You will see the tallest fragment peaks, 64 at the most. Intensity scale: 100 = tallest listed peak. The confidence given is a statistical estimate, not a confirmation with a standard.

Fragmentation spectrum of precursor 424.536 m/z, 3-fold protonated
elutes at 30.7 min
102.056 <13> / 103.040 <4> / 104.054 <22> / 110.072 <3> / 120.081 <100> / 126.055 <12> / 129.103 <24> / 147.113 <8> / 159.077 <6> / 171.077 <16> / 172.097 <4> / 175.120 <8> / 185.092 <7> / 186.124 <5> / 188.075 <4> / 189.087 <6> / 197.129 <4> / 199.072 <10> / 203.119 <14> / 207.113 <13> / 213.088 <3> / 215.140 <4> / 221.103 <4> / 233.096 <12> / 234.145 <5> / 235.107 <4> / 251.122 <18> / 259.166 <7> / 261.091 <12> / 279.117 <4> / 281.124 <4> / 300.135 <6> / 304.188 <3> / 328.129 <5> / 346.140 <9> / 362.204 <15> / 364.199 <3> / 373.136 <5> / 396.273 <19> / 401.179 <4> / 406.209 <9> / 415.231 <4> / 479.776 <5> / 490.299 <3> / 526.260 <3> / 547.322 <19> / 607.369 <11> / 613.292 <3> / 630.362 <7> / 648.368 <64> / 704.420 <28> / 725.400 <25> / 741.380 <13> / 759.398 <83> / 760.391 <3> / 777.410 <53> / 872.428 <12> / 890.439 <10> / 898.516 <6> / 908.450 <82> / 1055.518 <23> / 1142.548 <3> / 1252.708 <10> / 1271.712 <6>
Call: ESFMETGKGASK
Assignment confidence: 99%
Modified residues: none
Molecular formula: C53H86N14O20S
Explained intensity: 70%
Cleavages seen: 10 of 11
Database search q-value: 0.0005
Taxon: Homo sapiens
Stretches of unproven order: G9-A10
Peak labels:
| m/z | ion |
|---|---|
| 102.056 | a1 |
| 104.054 | immonium M |
| 120.081 | immonium F |
| 129.103 | y1-H2O |
| 147.113 | y1 |
| 159.077 | internal TG |
| 186.124 | internal GK |
| 189.087 | a2 |
| 199.072 | b2-H2O |
| 207.113 | internal SF-CO |
| 233.096 | internal ME-CO |
| 234.145 | y2 |
| 235.107 | internal SF |
| 251.122 | internal FM-CO |
| 261.091 | internal ME |
| 279.117 | internal FM |
| 346.140 | b3-H2O |
| 362.204 | y4 |
| 490.299 | y5 |
| 547.322 | y6 |
| 630.362 | y7-H2O |
| 648.368 | y7 |
| 759.398 | y8-H2O |
| 760.391 | y8-NH3 |
| 777.410 | y8 |
| 890.439 | y9-H2O |
| 908.450 | y9 |
| 1055.518 | y10 |
| 1142.548 | y11 |

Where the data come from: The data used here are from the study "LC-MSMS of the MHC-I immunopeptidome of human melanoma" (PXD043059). Derived from Homo sapiens. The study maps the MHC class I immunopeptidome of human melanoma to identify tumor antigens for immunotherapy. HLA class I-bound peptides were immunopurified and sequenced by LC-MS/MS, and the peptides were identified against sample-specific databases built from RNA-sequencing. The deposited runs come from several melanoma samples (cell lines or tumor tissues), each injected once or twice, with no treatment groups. Recorded for this sample: extract: MHC class I immunoprecipitated peptides. Was there a digestion step? No, the peptides were measured without protease treatment. The instrument was orbitrap.